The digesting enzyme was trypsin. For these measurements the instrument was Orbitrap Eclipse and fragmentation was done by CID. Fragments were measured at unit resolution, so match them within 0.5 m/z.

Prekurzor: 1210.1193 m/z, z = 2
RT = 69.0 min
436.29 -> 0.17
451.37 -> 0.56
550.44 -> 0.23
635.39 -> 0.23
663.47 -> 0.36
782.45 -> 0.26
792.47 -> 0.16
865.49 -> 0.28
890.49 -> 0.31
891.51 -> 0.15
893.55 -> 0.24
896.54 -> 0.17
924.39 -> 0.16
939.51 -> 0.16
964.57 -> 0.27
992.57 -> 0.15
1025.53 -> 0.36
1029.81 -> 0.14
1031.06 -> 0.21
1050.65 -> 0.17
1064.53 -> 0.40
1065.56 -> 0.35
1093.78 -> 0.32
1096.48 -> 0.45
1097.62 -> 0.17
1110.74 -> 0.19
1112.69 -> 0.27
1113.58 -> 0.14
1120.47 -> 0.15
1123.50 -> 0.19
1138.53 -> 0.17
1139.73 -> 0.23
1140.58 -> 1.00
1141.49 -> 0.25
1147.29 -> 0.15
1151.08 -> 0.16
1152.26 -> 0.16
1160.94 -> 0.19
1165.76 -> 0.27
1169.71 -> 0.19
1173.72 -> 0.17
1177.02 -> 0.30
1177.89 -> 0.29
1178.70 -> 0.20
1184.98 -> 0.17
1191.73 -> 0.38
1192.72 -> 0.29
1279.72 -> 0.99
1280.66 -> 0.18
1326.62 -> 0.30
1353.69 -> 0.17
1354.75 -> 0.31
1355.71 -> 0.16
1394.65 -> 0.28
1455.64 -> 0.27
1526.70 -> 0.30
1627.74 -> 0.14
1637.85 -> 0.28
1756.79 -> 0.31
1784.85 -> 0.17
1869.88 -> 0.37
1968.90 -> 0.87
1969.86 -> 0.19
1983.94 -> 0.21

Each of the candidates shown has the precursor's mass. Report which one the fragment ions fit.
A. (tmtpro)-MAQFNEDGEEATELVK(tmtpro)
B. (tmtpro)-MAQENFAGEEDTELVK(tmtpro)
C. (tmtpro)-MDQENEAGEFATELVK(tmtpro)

It is A, (tmtpro)-MAQFNEDGEEATELVK(tmtpro). b and y ions matched in the spectrum: 26 for A, 18 for B and 15 for C.

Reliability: firm, 99%
Identified fragments:
436.29	b1+
451.37	y1+
550.44	y2+
635.39	b3+
663.47	y3+
782.45	b4+
792.47	y4+
893.55	y5+
896.54	b5+
964.57	y6+
992.57	y15++
1025.53	b6+
1093.78	y7+
1123.50	b7-NH3+
1140.58	b7+
1141.49	b7+ iso1
1279.72	y9+
1280.66	y9+ iso1
1326.62	b9+
1394.65	y10+
1455.64	b10+
1526.70	b11+
1627.74	b12+
1637.85	y12+
1756.79	b13+
1784.85	y13+
1869.88	b14+
1968.90	b15+
1969.86	b15+ iso1
1983.94	y15+